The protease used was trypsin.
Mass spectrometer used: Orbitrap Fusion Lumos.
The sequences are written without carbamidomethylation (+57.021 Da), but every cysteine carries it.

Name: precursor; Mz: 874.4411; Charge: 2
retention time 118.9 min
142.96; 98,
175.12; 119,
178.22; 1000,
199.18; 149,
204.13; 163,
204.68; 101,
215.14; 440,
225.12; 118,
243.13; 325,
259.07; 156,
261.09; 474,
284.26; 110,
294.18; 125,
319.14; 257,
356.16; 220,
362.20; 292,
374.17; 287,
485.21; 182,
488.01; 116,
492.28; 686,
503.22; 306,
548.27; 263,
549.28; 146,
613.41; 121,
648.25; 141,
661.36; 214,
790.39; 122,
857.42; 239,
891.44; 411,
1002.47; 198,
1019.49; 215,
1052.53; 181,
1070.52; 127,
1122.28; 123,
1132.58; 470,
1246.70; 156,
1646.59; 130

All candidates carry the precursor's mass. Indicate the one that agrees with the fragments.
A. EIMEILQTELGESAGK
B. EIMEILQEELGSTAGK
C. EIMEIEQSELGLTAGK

The answer is EIMEILQTELGESAGK, option A.

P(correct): 99%
Peaks accounted for: int. ME (261.09), y11 (1132.58), a2 (215.14), y9 (891.44), b2 (243.13), b4 (503.22), y4 (362.20), b3 (374.17), y6 (548.27), b3-H2O (356.16), y10 (1019.49), y7 (661.36), y10-NH3 (1002.47), b4-H2O (485.21), y2 (204.13), b9-NH3 (1070.52), y8 (790.39), b2-H2O (225.12)